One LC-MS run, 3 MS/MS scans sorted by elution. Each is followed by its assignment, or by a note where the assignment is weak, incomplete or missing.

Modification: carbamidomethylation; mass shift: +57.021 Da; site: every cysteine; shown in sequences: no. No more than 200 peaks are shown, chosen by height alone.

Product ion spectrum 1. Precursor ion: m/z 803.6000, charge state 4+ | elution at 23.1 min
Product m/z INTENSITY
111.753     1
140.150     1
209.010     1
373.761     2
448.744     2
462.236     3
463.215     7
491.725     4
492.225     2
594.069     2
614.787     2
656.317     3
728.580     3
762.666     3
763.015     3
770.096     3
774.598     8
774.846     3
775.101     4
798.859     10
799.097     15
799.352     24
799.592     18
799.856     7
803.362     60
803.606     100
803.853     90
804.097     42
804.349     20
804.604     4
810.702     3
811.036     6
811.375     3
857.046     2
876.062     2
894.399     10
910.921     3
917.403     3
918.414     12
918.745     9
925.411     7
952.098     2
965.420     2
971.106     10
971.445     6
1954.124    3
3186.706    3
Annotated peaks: 462.24 -> y6; 656.32 -> y8 +GH; 925.41 -> y11 +PGD; 463.22 -> y11(2+); 491.73 -> y12(2+) +G; 810.70 -> y30(3+); 894.40 -> y33(3+) +GGH; 774.60 -> y38(4+); 965.42 -> b23(2+); 762.67 -> b28(3+); 798.86 -> prec-H2O(4+); 799.10 -> prec-NH3(4+); 803.36 -> prec(4+); 492.23 -> y12(2+) 13C; 774.85 -> y38(4+) 13C; 775.10 -> y38(4+) 13C2; 799.35 -> prec-NH3(4+) 13C; 803.61 -> prec(4+) 13C; 803.85 -> prec(4+) 13C2; 804.10 -> prec(4+) 13C3; 811.04 -> y30(3+) 13C; 811.38 -> y30(3+) 13C2
Interpretation: DGQGTAGGHGSGGGQRPGGGHGSGGGQGPGDGHGSGGGK picked at isotope +1 - 0.25; alternatively DGQGTAGGHGSGGGQ[Deamidated]RPGGGHGSGGGQGPGDGHGSGGGK - 0.10; alternatively DGQ[Deamidated]GTAGGHGSGGGQRPGGGHGSGGGQGPGDGHGSGGGK - 0.10; alternatively DGQGTAGGHGSGGGQRPGGGHGSGGGQ[Deamidated]GPGDGHGSGGGK - 0.10; alternatively something unlisted - 0.45

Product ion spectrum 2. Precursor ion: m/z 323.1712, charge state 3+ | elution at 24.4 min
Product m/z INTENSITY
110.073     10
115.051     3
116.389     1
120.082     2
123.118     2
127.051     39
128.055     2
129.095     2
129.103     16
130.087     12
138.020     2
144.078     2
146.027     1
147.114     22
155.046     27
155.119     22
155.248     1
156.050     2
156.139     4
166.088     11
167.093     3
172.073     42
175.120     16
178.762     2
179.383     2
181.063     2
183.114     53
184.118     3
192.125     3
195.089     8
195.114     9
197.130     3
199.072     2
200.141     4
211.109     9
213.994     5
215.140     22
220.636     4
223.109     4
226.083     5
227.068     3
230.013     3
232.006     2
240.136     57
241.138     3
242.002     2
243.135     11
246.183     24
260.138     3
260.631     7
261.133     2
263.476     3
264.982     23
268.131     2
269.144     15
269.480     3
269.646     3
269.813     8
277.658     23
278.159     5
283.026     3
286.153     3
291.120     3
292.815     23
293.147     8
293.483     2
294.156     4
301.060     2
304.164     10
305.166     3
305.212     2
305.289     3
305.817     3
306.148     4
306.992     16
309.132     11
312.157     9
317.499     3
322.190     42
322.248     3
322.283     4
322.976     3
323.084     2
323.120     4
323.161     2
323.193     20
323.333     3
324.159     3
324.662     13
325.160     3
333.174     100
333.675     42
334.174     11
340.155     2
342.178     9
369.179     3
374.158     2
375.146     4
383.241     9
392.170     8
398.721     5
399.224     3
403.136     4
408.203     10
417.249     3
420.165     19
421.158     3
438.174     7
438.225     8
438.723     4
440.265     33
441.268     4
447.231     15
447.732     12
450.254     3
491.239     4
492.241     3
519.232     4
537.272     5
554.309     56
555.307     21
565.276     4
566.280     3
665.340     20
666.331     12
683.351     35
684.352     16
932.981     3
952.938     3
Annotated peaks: 147.11 -> y1 +K; 246.18 -> y2 +V; 383.24 -> y3 +H; 192.13 -> y3(2+); 440.27 -> y4 +G; 220.64 -> y4(2+); 554.31 -> y5 +N; 277.66 -> y5(2+); 683.35 -> y6 +E; 342.18 -> y6(2+); 398.72 -> y7(2+) +I; 304.16 -> y8(3+) +N; 172.07 -> b2 +GN; 129.10 -> y1-H2O; 130.09 -> y1-NH3; 269.14 -> y5-NH3(2+); 665.34 -> y6-H2O; 666.33 -> y6-NH3; 333.17 -> y6-H2O(2+); 447.23 -> y8-NH3(2+); 155.05 -> b2-NH3; 268.13 -> b3-NH3; 144.08 -> a2; 317.50 -> prec-NH3(3+); 167.09 -> int. GH-CO; 195.09 -> int. GH; 215.14 -> int. IE-CO; 243.14 -> int. IE; 294.16 -> int. GHV; 309.13 -> int. NGH; 408.20 -> int. NGHV; 438.17 -> int. ENGH; 110.07 -> immonium H; 156.05 -> b2-NH3 13C; 269.65 -> y5-NH3(2+) 13C; 278.16 -> y5(2+) 13C; 333.68 -> y6-H2O(2+) 13C; 334.17 -> y6-H2O(2+) 13C2; 399.22 -> y7(2+) 13C; 441.27 -> y4 13C; 447.73 -> y8-NH3(2+) 13C; 555.31 -> y5 13C; 684.35 -> y6 13C
Interpretation: GNIENGHVK - 0.99
Precursor error: +3.6 ppm
Intensity explained: 54%
Bonds covered: 8 of 8

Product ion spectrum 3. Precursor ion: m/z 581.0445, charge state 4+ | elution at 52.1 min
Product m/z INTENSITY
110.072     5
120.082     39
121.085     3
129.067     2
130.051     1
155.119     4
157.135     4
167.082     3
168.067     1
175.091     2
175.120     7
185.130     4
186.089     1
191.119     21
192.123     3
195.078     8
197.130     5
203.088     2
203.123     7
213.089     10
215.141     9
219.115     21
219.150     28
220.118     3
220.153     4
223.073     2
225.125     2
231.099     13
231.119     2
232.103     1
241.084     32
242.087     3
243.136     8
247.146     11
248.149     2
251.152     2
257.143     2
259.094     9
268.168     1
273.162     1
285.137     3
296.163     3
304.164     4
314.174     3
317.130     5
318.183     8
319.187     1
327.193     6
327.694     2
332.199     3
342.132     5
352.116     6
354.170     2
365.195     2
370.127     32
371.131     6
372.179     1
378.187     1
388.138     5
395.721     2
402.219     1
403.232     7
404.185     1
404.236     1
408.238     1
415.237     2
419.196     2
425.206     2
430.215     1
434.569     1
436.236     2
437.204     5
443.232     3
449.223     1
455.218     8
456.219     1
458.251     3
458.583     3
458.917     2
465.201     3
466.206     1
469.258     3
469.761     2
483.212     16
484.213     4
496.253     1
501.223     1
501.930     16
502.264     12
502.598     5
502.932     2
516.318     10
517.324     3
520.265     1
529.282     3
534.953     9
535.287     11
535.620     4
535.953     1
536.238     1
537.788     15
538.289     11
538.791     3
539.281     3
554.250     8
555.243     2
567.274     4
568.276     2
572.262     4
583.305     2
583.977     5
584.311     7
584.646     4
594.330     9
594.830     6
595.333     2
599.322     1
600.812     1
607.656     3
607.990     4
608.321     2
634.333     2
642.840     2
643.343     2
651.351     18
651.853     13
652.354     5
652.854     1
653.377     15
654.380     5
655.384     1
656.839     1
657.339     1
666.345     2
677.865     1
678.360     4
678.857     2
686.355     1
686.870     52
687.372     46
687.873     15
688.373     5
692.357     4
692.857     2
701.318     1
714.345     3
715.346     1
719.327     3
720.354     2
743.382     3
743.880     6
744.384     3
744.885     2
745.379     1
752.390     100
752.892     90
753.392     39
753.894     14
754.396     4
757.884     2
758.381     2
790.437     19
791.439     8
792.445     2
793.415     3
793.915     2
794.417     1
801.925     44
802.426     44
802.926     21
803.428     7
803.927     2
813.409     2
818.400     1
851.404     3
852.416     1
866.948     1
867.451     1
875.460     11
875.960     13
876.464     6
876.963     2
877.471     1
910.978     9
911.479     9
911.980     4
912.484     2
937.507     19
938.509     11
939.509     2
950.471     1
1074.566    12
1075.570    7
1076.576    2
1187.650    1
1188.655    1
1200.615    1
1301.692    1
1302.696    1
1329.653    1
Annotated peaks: 175.12 -> y1 +R; 304.16 -> y2 +E; 403.23 -> y3 +V; 516.32 -> y4 +L; 653.38 -> y5 +H; 327.19 -> y5(2+); 790.44 -> y6 +H; 395.72 -> y6(2+); 937.51 -> y7 +F; 469.26 -> y7(2+); 1074.57 -> y8 +H; 537.79 -> y8(2+); 1187.65 -> y9 +L; 594.33 -> y9(2+); 1301.69 -> y10 +N; 651.35 -> y10(2+); 434.57 -> y10(3+); 686.87 -> y11(2+) +A; 458.25 -> y11(3+); 752.39 -> y12(2+) +M; 501.93 -> y12(3+); 801.93 -> y13(2+) +V; 534.95 -> y13(3+); 875.46 -> y14(2+) +F; 583.98 -> y14(3+); 910.98 -> y15(2+) +A; 607.66 -> y15(3+); 259.09 -> b2 +EE; 388.14 -> b3 +E; 501.22 -> b4 +L; 572.26 -> b5 +A; 719.33 -> b6 +F; 818.40 -> b7 +V; 318.18 -> y5-H2O(2+); 642.84 -> y10-NH3(2+); 677.87 -> y11-H2O(2+); 678.36 -> y11-NH3(2+); 743.38 -> y12-H2O(2+); 743.88 -> y12-NH3(2+); 793.42 -> y13-NH3(2+); 866.95 -> y14-NH3(2+); 241.08 -> b2-H2O; 370.13 -> b3-H2O; 483.21 -> b4-H2O; 554.25 -> b5-H2O; 701.32 -> b6-H2O; 231.10 -> a2; 157.14 -> int. LA-CO; 175.09 -> int. MA-CO; 185.13 -> int. LA; 186.09 -> int. AN; 191.12 -> int. AF-CO; 203.09 -> int. MA; 203.12 -> int. VM-CO; 215.14 -> int. EL-CO; 219.12 -> int. AF; 219.15 -> int. FV-CO; 225.13 -> int. EL-H2O; 231.12 -> int. VM; 243.14 -> int. EL; 247.15 -> int. FV; 251.15 -> int. LH; 257.14 -> int. HF-CO; 285.14 -> int. HF; 296.16 -> int. ELA-H2O; 314.17 -> int. ELA; 317.13 -> int. MAN; 332.20 -> int. LAF; 354.17 -> int. EEL-H2O; 365.20 -> int. NLH; 372.18 -> int. EEL; 378.19 -> int. FVM; 430.22 -> int. MANL; 436.24 -> int. ANLH; 449.22 -> int. AFVM; 110.07 -> immonium H; 120.08 -> immonium F; 121.09 -> immonium F 13C; 192.12 -> int. AF-CO 13C; 220.12 -> int. AF 13C; 220.15 -> int. FV-CO 13C; 232.10 -> a2 13C; 242.09 -> b2-H2O 13C; 248.15 -> int. FV 13C; 327.69 -> y5(2+) 13C; 371.13 -> b3-H2O 13C; 404.24 -> y3 13C; 458.58 -> y11(3+) 13C; 458.92 -> y11(3+) 13C2; 469.76 -> y7(2+) 13C; 484.21 -> b4-H2O 13C; 502.26 -> y12(3+) 13C; 502.60 -> y12(3+) 13C2; 502.93 -> y12(3+) 13C3; 517.32 -> y4 13C; 535.29 -> y13(3+) 13C; 535.62 -> y13(3+) 13C2; 535.95 -> y13(3+) 13C3; 538.29 -> y8(2+) 13C; 538.79 -> y8(2+) 13C2; 584.31 -> y14(3+) 13C; 584.65 -> y14(3+) 13C2; 594.83 -> y9(2+) 13C; 595.33 -> y9(2+) 13C2; 607.99 -> y15(3+) 13C; 608.32 -> y15(3+) 13C2; 643.34 -> y10-NH3(2+) 13C; 651.85 -> y10(2+) 13C; 652.35 -> y10(2+) 13C2; 652.85 -> y10(2+) 13C3; 654.38 -> y5 13C; 655.38 -> y5 13C2; 678.86 -> y11-NH3(2+) 13C; 687.37 -> y11(2+) 13C; 687.87 -> y11(2+) 13C2; 688.37 -> y11(2+) 13C3; 744.38 -> y12-NH3(2+) 13C; 744.89 -> y12-NH3(2+) 13C2; 752.89 -> y12(2+) 13C; 753.39 -> y12(2+) 13C2; 753.89 -> y12(2+) 13C3; 791.44 -> y6 13C; 792.45 -> y6 13C2; 793.92 -> y13-NH3(2+) 13C; 794.42 -> y13-NH3(2+) 13C2; 802.43 -> y13(2+) 13C; 802.93 -> y13(2+) 13C2; 803.43 -> y13(2+) 13C3; 867.45 -> y14-NH3(2+) 13C; 875.96 -> y14(2+) 13C; 876.46 -> y14(2+) 13C2; 876.96 -> y14(2+) 13C3; 911.48 -> y15(2+) 13C; 911.98 -> y15(2+) 13C2; 912.48 -> y15(2+) 13C3; 938.51 -> y7 13C; 939.51 -> y7 13C2; 1075.57 -> y8 13C; 1076.58 -> y8 13C2; 1188.66 -> y9 13C; 1302.70 -> y10 13C
Interpretation: EEELAFVMANLHFHHLVER - 0.99
Precursor error: +2.8 ppm
Intensity explained: 90%
Bonds covered: 17 of 18

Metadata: Material from Homo sapiens was analysed. Protease used: trypsin. Fragmentation type: HCD.